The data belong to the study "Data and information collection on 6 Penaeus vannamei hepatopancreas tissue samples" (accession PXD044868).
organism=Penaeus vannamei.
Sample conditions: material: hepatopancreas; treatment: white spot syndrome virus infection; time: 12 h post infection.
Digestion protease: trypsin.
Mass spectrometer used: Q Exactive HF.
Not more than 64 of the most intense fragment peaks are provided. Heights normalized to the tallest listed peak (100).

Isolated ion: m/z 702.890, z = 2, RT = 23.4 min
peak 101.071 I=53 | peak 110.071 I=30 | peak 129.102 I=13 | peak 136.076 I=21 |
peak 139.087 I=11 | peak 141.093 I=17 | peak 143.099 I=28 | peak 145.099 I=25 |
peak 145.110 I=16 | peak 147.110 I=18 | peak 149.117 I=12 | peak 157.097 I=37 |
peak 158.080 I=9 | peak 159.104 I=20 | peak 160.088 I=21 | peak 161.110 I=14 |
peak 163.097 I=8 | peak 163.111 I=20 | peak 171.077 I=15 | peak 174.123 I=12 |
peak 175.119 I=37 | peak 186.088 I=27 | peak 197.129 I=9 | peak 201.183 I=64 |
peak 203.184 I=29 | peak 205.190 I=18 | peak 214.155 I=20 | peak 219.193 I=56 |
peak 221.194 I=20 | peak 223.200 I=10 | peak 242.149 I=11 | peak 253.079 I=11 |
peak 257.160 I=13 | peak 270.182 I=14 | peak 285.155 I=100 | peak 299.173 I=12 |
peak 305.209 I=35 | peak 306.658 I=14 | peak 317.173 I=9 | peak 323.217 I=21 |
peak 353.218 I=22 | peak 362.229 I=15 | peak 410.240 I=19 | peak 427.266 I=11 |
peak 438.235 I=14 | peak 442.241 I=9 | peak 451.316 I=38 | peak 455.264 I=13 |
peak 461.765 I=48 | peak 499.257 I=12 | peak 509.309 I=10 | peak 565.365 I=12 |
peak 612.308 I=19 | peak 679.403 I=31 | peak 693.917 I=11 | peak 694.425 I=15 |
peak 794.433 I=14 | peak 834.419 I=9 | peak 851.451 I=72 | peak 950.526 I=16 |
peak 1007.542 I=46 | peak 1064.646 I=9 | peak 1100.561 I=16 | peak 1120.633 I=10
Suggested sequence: VGQLGVGDNNK(itraq8), 0.99
Calculated monoisotopic mass: 1403.7675 Da | Cleavages seen: 9 of 10 | Measured neutral mass: 1403.765 Da
Peak annotations: 285.155 [b3] | 851.451 [y5] | 101.071 [immonium Q] | 1007.542 [y7] | 451.316 [y1] | 157.097 [b2] | 679.403 [y3] | 950.526 [y6] | 270.182 [internal LGV] | 438.235 [b5-NH3] | 794.433 [y4] | 257.160 [a3] | 129.102 [a2] | 455.264 [b5] | 565.365 [y2] | 299.173 [internal GQL] | 139.087 [b2-H2O] | 427.266 [a5] | 1120.633 [y8] | 834.419 [y5-NH3]